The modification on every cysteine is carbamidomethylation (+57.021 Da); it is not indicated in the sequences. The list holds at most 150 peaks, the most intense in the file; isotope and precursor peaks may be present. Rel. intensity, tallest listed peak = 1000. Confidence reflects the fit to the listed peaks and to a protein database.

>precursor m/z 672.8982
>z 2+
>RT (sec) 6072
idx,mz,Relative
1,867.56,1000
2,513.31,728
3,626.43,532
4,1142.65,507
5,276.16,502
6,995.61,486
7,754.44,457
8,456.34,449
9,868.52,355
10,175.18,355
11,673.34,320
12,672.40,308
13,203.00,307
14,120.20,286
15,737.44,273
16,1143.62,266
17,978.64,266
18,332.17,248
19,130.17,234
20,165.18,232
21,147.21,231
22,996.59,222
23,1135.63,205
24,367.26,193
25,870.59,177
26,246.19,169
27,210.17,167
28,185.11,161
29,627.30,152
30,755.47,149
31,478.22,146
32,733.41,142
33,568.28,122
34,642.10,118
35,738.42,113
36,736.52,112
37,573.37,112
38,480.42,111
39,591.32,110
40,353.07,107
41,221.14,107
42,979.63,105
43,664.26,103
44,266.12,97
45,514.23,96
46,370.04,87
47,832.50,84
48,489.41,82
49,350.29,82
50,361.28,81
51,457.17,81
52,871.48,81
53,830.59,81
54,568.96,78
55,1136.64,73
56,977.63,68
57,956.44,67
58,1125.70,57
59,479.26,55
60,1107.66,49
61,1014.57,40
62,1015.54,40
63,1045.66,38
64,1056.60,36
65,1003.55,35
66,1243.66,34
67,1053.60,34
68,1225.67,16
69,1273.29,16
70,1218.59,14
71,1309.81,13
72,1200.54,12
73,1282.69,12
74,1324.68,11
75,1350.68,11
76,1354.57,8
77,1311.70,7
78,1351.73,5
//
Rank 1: TTFQLQLGPLVK
Confidence: 0.99
Precursor mass error: +0.4 ppm
Matched intensity: 67%
Source protein: Carcinoembryonic antigen-related cell adhesion molecule 5 (si:ch211-264f5.6, E9QJI4)
Taxon: Danio rerio
Order taken from the database: P9-L10
Assigned peaks:
120.20  F immonium
147.21  y1
175.18  a2
185.11  b2-18
203.00  b2
246.19  y2
332.17  b3-18
350.29  b3
456.34  y4
457.17  y4 M+1
478.22  b4
479.26  b4 M+1
513.31  y5
514.23  y5 M+1
573.37  b5-18
591.32  b5
626.43  y6
627.30  y6 M+1
737.44  y7-17
738.42  y7-17 M+1
754.44  y7
755.47  y7 M+1
832.50  b7
867.56  y8
868.52  y8 M+1
977.63  y9-18
978.64  y9-17
979.63  y9-17 M+1
995.61  y9
996.59  y9 M+1
1125.70  y10-17
1142.65  y10
1143.62  y10 M+1
1225.67  y11-18
1243.66  y11

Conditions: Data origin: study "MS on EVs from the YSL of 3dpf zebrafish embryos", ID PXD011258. Species: Danio rerio. Recorded for this sample: material: extracellular vesicles. Digestion was done with trypsin. Fragmentation was carried out by HCD, with LTQ Orbitrap as the instrument. Fragment tolerance: 0.5 m/z.